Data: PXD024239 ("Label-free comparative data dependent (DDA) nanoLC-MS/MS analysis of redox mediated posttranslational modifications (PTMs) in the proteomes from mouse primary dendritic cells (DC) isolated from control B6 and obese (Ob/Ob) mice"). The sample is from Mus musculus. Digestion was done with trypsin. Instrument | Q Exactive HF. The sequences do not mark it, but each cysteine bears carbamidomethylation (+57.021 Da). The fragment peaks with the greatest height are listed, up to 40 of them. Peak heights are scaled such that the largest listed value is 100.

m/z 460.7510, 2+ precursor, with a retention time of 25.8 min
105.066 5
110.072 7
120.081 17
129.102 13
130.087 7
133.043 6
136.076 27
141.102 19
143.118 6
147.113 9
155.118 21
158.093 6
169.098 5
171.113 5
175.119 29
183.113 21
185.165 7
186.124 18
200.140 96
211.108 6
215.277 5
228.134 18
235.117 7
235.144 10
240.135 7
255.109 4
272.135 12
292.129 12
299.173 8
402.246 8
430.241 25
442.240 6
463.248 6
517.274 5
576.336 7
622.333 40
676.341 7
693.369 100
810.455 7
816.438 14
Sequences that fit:
1. NIAYGLNR (confidence 95%)
Elemental formula: C40H65N13O12
Precursor mass error: -0.1 ppm
Explained intensity: 60%
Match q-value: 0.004
Species: Mus musculus
Neutral mass: 919.487 Da
Peptide ends: one end was not made by the enzyme
Order not fixed by the main ion series: N1-I2, Y4-G5, L6-N7
Marked peaks: 136.08 (Imm-Y), 143.12 (internal GL-28), 158.09 (y1-17), 171.11 (internal GL), 175.12 (y1), 200.14 (a2), 211.11 (b2-17), 228.13 (b2), 272.14 (y2-17), 292.13 (internal AYG), 299.17 (b3), 402.25 (y3), 442.24 (y4-17), 622.33 (y5), 676.34 (y6-17), 693.37 (y6)